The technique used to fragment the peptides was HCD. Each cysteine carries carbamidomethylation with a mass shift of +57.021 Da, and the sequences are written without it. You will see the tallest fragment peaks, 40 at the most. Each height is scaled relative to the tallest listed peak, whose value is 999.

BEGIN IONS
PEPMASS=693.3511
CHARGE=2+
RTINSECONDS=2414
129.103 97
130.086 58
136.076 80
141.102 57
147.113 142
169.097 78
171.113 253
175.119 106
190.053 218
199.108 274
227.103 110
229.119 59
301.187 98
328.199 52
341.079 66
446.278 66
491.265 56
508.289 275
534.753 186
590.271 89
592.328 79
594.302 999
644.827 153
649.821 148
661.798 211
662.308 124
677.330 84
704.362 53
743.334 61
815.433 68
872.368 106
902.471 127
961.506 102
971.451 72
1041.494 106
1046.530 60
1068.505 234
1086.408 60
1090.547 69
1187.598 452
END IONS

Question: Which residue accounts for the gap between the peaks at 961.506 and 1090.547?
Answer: The step is 129.041; glutamate (E) has residue mass 129.043 and matches it.

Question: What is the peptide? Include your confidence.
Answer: PTPEEKEEWIK (confidence 99%)

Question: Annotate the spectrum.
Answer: 129.103 y1-H2O, 130.086 y1-NH3, 147.113 y1, 171.113 a2, 199.108 b2, 227.103 internal PE, 446.278 y3, 594.302 y9++, 644.827 y10++, 704.362 y5, 815.433 y6-NH3, 961.506 y7, 1090.547 y8, 1187.598 y9

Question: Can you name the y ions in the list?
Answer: y1, y3, y5, y7, y8, y9 and y10.

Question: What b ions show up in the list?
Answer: b2.

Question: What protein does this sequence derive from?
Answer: Cytohesin-1 (CYTH1, Q15438), residues 360 to 370.